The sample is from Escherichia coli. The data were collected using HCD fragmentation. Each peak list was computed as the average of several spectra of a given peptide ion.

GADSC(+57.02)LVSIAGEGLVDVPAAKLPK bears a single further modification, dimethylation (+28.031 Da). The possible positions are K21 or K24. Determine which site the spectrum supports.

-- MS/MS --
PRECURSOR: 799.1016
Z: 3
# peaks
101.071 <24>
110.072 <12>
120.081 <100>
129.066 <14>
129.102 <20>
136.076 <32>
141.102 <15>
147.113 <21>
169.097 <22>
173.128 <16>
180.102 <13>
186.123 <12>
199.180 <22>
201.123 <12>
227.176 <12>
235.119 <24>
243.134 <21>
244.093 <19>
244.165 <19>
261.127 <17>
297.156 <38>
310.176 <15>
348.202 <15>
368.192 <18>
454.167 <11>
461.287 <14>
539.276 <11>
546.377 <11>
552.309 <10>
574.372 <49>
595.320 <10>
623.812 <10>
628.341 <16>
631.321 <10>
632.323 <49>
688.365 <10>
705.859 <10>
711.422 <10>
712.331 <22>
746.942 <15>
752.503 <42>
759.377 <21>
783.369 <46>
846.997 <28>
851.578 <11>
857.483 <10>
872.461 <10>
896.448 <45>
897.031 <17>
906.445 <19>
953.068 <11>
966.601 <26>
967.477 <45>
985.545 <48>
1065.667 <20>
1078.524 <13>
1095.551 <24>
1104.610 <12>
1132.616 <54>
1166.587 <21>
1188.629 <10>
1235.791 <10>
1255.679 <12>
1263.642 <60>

The location is K21: GADSC(+57.02)LVSIAGEGLVDVPAAK(+28.03)LPK. The ion evidence from y1 at 147.113 and y2 at 244.165 matches a modified K21 and not a modification on K24.

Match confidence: 99%
Identified fragments: a2 = 101.071, b2 = 129.066, y1-H2O = 129.102, y1 = 147.113, b3 = 244.093, y2 = 244.165, y14²⁺ = 711.422, y15²⁺ = 746.942, y7 = 752.503, y17²⁺ = 846.997, y8 = 851.578, y19²⁺ = 953.068, y9 = 966.601, y10 = 1065.667